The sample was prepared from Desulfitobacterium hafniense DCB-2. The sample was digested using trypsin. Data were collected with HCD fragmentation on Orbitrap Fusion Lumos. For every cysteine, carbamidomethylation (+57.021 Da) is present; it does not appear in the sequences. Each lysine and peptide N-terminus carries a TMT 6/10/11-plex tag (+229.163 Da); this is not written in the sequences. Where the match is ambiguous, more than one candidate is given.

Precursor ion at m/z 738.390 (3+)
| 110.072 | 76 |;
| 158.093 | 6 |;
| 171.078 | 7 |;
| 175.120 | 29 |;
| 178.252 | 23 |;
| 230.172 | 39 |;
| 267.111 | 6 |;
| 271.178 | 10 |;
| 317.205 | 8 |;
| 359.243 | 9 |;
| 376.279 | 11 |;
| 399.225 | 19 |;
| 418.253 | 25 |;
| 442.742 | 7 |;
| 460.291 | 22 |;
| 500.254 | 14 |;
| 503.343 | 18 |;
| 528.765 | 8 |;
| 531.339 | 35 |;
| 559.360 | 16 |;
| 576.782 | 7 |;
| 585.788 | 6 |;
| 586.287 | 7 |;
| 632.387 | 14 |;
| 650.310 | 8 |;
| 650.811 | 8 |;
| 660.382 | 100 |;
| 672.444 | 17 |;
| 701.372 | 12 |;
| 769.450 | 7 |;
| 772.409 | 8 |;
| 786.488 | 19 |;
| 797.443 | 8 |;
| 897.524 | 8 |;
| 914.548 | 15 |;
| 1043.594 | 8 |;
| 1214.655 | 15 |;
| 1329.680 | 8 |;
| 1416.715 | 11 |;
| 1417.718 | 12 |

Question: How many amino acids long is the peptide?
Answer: The peptide is 18 residues long.

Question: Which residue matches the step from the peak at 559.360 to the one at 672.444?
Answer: The interval measures 113.084 and matches leucine or isoleucine (L/I), residue mass 113.084.

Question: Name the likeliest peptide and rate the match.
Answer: STIEHSDGNEQNLVTALR
Confidence: near certain

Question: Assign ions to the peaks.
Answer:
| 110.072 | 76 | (imm(H));
| 158.093 | 6 | (y1-NH3);
| 171.078 | 7 | (?);
| 175.120 | 29 | (y1);
| 178.252 | 23 | (?);
| 230.172 | 39 | (cleaved tag);
| 267.111 | 6 | (int. EH);
| 271.178 | 10 | (y2-NH3);
| 317.205 | 8 | (b1);
| 359.243 | 9 | (y3);
| 376.279 | 11 | (?);
| 399.225 | 19 | (b5²⁺);
| 418.253 | 25 | (b2);
| 442.742 | 7 | (b6²⁺);
| 460.291 | 22 | (y4);
| 500.254 | 14 | (b7²⁺);
| 503.343 | 18 | (a3);
| 528.765 | 8 | (b8²⁺);
| 531.339 | 35 | (b3);
| 559.360 | 16 | (y5);
| 576.782 | 7 | (b9-H2O²⁺);
| 585.788 | 6 | (b9²⁺);
| 586.287 | 7 | (b9²⁺ isotope);
| 632.387 | 14 | (a4);
| 650.310 | 8 | (b10²⁺);
| 650.811 | 8 | (b10²⁺ isotope);
| 660.382 | 100 | (b4);
| 672.444 | 17 | (y6);
| 701.372 | 12 | (?);
| 769.450 | 7 | (a5);
| 772.409 | 8 | (?);
| 786.488 | 19 | (y7);
| 797.443 | 8 | (b5);
| 897.524 | 8 | (y8-NH3);
| 914.548 | 15 | (y8);
| 1043.594 | 8 | (y9);
| 1214.655 | 15 | (y11);
| 1329.680 | 8 | (y12);
| 1416.715 | 11 | (y13);
| 1417.718 | 12 | (y13 isotope)

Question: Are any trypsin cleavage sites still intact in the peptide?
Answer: Count: 0.